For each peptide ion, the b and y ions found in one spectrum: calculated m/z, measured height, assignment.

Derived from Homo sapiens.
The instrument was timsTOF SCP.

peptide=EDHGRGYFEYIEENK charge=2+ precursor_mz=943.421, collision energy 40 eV
390.198=746 y3;519.241=812 y4;632.325=1000 y5;924.431=639 y7;962.411=426 b8;
1091.454=803 b9

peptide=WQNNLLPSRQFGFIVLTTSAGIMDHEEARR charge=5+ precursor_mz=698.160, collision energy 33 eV
315.145=593 b2;331.220=281 y2;399.204=557 y6^2;522.238=461 y8^2;543.231=281 b4;
607.291=1000 y10^2;619.325=898 b10^2;642.809=904 y11^2;656.315=401 b5;686.325=467 y12^2;
721.370=850 b12^2;736.849=635 y13^2;769.399=258 b6;787.373=611 y14^2;794.905=192 b13^2;
797.401=275 y6;843.915=281 y15^2;851.447=383 b14^2;893.449=683 y16^2;900.981=539 b15^2;
1102.087=617 b19^2

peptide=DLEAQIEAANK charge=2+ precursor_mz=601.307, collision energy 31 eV
229.118=264 b2;261.156=293 y2;332.193=401 y3;358.161=1000 b3;403.230=360 y4;
429.198=231 b4;532.273=636 y5;557.257=364 b5;645.357=657 y6;670.341=335 b6;
773.415=455 y7;844.452=492 y8;973.495=207 y9

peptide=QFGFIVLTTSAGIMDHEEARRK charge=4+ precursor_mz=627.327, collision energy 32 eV
593.308=158 b5;671.338=1000 y11^2;692.377=401 b6;706.857=691 y12^2;750.373=506 y13^2;
800.897=59 y14^2;805.461=290 b7;851.420=671 y15^2;907.963=487 y16^2;957.497=638 y17^2;
1014.039=447 y18^2

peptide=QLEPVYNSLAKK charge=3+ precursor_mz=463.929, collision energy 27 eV
273.684=419 y5^2;275.208=219 y2;346.245=312 y3;371.193=215 b3;412.237=477 y7^2;
459.329=231 y4;468.245=277 b4;510.298=1000 y9^2;546.361=323 y5;567.314=388 b5;
660.404=435 y6;730.377=404 b6;823.467=727 y7;844.420=358 b7;922.536=150 y8

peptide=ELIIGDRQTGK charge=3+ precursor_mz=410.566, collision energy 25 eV
243.134=274 b2;295.174=574 y5^2;352.688=472 y6^2;356.218=584 b3;381.199=680 y7^2;
437.741=812 y8^2;494.283=437 y9^2;589.342=416 y5;704.369=259 y6;761.390=1000 y7;
874.474=421 y8

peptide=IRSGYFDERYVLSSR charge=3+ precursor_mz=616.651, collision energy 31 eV
414.246=658 b4;505.275=1000 y8^2;561.336=550 y5;717.854=883 y11^2;724.378=392 b6;
724.399=775 y6;789.881=683 y13^2;839.405=425 b7

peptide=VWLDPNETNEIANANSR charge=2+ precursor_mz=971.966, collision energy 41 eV
286.155=611 b2;376.194=427 y3;399.239=779 b3;447.231=794 y4;514.266=588 b4;
561.274=786 y5;611.319=656 b5;632.311=1000 y6;725.362=573 b6;745.395=397 y7;
854.404=382 b7;988.481=435 y9;1429.667=427 y13

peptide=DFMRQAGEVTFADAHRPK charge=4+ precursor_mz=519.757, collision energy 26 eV
244.166=125 y2;304.685=307 y5^2;362.198=639 y6^2;375.174=353 b6^2;397.717=366 y7^2;
400.267=174 y3;468.206=251 b8^2;471.251=294 y8^2;521.775=1000 y9^2;537.326=333 y4;
550.244=279 b4;568.264=258 b10^2;571.309=414 y10^2;608.363=189 y5;635.831=315 y11^2;
664.341=156 y12^2;678.303=317 b5;723.390=269 y6;749.340=90 b6;763.889=90 y14^2;
794.427=317 y7;806.361=286 b7;935.404=171 b8;941.495=135 y8;1034.472=123 b9;
1042.543=286 y9;1135.520=182 b10

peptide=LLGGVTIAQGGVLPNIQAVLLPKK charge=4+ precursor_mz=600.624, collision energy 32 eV
275.208=444 y2;440.287=430 b5;485.345=178 y4;541.334=271 b6;598.429=323 y5;
610.890=355 y11^2;667.432=1000 y12^2;768.534=248 y7;896.593=360 y8;930.077=607 y18^2;
1220.772=93 y11

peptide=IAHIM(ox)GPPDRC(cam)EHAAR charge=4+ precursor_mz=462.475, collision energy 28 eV
317.193=584 y3;322.187=400 b3;435.271=432 b4;450.217=532 y7^2;454.252=521 y4;
556.257=1000 y9^2;582.307=53 b5;583.295=279 y5;604.783=616 y10^2;633.294=821 y11^2;
639.328=411 b6;706.812=610 y12^2;763.354=563 y13^2

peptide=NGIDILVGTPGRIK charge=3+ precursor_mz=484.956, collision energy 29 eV
285.156=504 b3;400.183=411 b4;414.259=977 y8^2;513.267=729 b5;570.372=604 y5;
584.856=791 y11^2;626.351=411 b6;671.420=1000 y6;725.419=426 b7;728.441=473 y7;
827.510=411 y8;940.594=667 y9

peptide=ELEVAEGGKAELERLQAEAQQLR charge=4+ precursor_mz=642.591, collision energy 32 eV
243.134=360 b2;372.177=868 b3;416.262=1000 y3;471.245=427 b4;542.282=360 b5;
544.320=647 y4;615.357=537 y5;671.325=831 b6;671.365=846 y11^2;727.907=566 y12^2;
744.400=507 y6;792.429=750 y13^2;815.437=537 y7;827.947=574 y14^2;913.463=191 b9;
943.496=397 y8;949.016=603 y17^2;1013.537=654 y18^2;1049.056=787 y19^2

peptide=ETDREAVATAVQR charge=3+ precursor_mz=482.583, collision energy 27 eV
402.246=207 y3;473.283=615 y4;502.226=805 b4;572.286=609 b11^2;574.331=466 y5;
608.326=184 y11^2;631.268=259 b5;636.315=52 b12^2;645.368=558 y6;658.849=655 y12^2;
702.305=1000 b6;744.436=385 y7;801.374=695 b7;872.411=103 b8;973.458=236 b9;
1044.496=241 b10